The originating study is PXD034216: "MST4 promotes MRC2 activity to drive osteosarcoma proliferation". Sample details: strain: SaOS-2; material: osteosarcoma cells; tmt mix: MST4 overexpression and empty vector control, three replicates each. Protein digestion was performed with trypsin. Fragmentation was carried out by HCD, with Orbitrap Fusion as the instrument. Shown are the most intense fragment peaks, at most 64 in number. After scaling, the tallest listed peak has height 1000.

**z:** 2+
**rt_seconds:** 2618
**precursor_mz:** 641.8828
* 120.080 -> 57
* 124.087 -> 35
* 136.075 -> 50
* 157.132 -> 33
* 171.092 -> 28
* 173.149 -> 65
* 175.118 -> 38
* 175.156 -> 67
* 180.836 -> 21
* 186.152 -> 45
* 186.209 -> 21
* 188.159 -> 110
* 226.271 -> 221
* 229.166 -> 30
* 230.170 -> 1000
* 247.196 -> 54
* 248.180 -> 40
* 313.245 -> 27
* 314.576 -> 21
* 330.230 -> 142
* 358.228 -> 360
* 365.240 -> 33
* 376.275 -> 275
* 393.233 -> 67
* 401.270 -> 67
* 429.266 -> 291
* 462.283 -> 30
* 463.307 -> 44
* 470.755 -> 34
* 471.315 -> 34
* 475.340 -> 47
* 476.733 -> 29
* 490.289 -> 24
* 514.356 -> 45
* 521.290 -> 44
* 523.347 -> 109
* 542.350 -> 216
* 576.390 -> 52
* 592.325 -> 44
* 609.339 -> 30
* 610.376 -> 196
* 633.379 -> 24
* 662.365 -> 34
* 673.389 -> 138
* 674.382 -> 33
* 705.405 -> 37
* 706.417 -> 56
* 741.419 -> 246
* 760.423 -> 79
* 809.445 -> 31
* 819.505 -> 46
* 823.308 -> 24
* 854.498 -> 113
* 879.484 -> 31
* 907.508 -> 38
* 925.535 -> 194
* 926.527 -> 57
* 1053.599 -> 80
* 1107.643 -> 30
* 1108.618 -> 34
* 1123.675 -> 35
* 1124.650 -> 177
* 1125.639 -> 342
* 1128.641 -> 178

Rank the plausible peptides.
  [TMT6plex]-QAIMSFK[TMT6plex] (very strong, 99%)

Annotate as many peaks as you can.
120.08 -> Imm-F | 230.17 -> tag ion | 330.23 -> a(1) | 358.23 -> b(1) | 376.28 -> y(1) | 401.27 -> a(2) | 429.27 -> b(2) | 514.36 -> a(3) | 523.35 -> y(2) | 542.35 -> b(3) | 610.38 -> y(3) | 673.39 -> b(4) | 741.42 -> y(4) | 760.42 -> b(5) | 854.50 -> y(5) | 925.54 -> y(6)